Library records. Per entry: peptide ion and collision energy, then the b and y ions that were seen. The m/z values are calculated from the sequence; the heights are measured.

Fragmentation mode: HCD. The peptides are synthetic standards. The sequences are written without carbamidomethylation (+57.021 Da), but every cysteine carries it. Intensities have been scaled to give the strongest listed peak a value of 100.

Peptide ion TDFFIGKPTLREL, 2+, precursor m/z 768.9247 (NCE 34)
'217.082' '37' b2
'364.150' '88' b3
'364.719' '2' y6^2
'428.766' '1' y7^2
'457.277' '2' y8^2
'511.219' '20' b4
'513.819' '5' y9^2
'587.353' '8' y10^2
'624.303' '3' b5
'631.377' '2' y5
'638.856' '2' b11^2
'660.887' '9' y11^2
'718.401' '3' y12^2
'728.430' '80' y6
'856.525' '13' y7
'913.547' '100' y8
'1026.631' '41' y9
'1173.699' '17' y10
'1320.767' '4' y11

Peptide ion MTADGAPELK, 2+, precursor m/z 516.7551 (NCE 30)
'147.113' '9' y1
'233.095' '37' b2
'260.197' '15' y2
'304.133' '1' b3
'419.159' '4' b4
'451.235' '3' y9^2
'486.292' '51' y4
'557.329' '5' y5
'614.351' '40' y6
'729.378' '49' y7
'800.415' '100' y8
'901.463' '42' y9

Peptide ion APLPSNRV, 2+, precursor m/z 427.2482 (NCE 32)
'169.097' '30' b2
'282.181' '3' b3
'286.661' '14' y5^2
'391.730' '1' y7^2
'475.262' '7' y4
'572.315' '100' y5
'685.399' '20' y6
'782.452' '4' y7

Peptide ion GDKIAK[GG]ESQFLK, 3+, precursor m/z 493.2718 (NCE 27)
'147.113' '38' y1
'173.056' '12' b2
'260.197' '18' y2
'301.151' '12' b3
'311.682' '3' y5^2
'364.208' '18' b6^2
'407.265' '26' y3
'414.235' '37' b4
'428.730' '9' b7^2
'472.246' '6' b8^2
'485.272' '61' b5
'497.272' '53' y7^2
'532.790' '30' y8^2
'535.324' '23' y4
'536.275' '3' b9^2
'589.332' '12' y9^2
'609.809' '6' b10^2
'622.356' '100' y5
'653.380' '43' y10^2
'666.351' '6' b11^2
'710.893' '16' y11^2
'727.410' '8' b6
'751.398' '94' y6
'856.452' '4' b7
'943.484' '1' b8
'993.536' '3' y7
'1064.573' '3' y8
'1071.543' '1' b9
'1218.611' '2' b10